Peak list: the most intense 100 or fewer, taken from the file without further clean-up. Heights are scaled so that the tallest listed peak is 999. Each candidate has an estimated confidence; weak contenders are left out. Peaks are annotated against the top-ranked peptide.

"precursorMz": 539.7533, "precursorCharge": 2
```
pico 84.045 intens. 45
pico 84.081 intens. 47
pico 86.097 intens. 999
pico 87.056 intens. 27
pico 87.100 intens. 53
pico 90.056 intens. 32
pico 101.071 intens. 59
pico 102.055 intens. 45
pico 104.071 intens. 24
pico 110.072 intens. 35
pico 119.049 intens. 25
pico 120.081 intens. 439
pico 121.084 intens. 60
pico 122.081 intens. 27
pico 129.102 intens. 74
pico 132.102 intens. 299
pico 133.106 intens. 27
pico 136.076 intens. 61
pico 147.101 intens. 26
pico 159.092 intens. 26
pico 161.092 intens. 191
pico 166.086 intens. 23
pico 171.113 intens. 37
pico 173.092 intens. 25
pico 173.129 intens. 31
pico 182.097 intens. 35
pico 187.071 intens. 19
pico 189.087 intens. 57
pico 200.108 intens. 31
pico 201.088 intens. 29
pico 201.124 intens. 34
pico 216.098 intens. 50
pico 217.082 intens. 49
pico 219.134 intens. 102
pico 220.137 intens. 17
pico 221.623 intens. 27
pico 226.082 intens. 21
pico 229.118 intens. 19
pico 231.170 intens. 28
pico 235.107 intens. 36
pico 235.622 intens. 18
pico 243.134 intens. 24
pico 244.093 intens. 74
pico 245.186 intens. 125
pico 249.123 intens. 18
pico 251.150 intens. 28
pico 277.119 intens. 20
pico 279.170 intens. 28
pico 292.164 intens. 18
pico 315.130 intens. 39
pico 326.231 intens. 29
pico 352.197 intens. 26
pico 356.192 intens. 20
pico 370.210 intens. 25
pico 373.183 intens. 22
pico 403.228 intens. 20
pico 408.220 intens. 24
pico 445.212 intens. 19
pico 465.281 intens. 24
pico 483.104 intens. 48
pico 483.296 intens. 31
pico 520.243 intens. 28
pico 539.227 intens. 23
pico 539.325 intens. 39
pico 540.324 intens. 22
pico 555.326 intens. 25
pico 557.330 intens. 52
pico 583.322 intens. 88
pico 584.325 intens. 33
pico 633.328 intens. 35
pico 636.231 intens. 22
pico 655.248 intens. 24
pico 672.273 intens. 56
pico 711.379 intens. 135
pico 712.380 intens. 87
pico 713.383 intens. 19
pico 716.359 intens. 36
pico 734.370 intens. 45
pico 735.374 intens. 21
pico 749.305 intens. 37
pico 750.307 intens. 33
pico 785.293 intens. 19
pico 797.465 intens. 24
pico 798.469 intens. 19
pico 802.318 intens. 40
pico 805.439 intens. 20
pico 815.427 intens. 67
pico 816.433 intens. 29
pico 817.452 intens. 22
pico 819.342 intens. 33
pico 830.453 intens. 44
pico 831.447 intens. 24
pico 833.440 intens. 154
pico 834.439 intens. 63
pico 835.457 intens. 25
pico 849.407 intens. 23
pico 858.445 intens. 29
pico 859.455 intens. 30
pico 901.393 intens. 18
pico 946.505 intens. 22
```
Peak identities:
90.06 y1 +A
161.09 y2 +A
244.09 b2 +NE
315.13 b3 +A
672.27 b6 +WNG
819.34 b7 +F
226.08 b2-H2O
655.25 b6-NH3
802.32 b7-NH3
901.39 b8-NH3
87.06 a1
216.10 a2
84.05 E-H2O immonium
102.06 E immonium
120.08 F immonium
159.09 W immonium
121.08 F immonium isotope
First choice: NEAWNGFVAA
Conf.: confident
Elemental formula: C49H67N13O15 | Calculated mass: 1077.4880 Da | Precursor error: +3.8 ppm | Matched intensity: 22% | Protein's organism: Homo sapiens | Stretches of unproven order: N1-E2, W4-G6

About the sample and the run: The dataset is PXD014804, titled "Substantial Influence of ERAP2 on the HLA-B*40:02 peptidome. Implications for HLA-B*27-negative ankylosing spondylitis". Sample species: Homo sapiens. Experimental condition: strain: HMy2.C1R transfected with HLA-B*40:02; material: B lymphoblastoid cells; extract: HLA class I-bound peptides (W6/32 immunoaffinity, acid elution). The peptides were analyzed without enzymatic digestion. How were the spectra acquired? On Q Exactive, using HCD.